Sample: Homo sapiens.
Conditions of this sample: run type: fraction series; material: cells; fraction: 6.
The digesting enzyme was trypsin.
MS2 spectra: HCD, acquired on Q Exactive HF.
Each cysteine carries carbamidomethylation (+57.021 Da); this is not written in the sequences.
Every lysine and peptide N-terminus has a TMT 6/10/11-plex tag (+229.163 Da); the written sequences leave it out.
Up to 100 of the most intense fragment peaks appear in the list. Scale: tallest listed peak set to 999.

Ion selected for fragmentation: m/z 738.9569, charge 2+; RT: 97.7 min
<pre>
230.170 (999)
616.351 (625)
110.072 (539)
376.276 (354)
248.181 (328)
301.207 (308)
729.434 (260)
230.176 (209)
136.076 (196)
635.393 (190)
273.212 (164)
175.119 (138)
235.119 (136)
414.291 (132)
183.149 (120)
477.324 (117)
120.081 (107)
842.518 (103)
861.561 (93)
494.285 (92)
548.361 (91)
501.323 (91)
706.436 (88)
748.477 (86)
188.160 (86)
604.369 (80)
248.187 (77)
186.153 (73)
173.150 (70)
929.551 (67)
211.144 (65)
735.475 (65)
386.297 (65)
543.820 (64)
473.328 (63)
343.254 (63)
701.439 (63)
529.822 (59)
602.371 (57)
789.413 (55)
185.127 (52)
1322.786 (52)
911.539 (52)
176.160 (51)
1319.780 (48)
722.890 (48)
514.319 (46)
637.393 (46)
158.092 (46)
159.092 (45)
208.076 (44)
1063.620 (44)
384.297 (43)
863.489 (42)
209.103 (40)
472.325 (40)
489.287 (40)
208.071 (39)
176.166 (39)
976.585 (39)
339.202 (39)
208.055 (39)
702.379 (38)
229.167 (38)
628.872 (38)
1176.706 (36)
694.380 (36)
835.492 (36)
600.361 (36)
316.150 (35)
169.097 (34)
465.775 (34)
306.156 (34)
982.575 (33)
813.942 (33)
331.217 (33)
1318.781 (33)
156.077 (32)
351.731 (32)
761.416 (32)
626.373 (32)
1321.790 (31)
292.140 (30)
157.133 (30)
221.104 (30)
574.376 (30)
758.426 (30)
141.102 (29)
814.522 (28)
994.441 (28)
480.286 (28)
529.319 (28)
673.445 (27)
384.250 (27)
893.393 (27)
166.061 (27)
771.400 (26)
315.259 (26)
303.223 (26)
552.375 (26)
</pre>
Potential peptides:
  ALSDLISATK (very strong, 99%)
Formula: C60[13C]8H119N13[15N]2O20; Theoretical neutral mass: 1475.8965 Da; Matched intensity: 47%; Bonds covered: 9 of 9; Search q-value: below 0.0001; Protein match: Talin-2 (TLN2, Q9Y4G6); Position in protein: 2091-2100; Measured neutral mass: 1475.899 Da
Peaks accounted for: cleaved tag = 230.170, a1 = 273.212, b1 = 301.207, int. LSD = 316.150, y1 = 376.276, a2 = 386.297, b2 = 414.291, a3 = 473.328, y2 = 477.324, y7-NH3++ = 480.286, b3 = 501.323, y3 = 548.361, b4 = 616.351, y4 = 635.393, a5 = 701.439, b5 = 729.434, y5 = 748.477, a6 = 814.522, b6 = 842.518, y6 = 861.561, b7-H2O = 911.539, b7 = 929.551, y7 = 976.585, b8-H2O = 982.575, y8 = 1063.620, y9 = 1176.706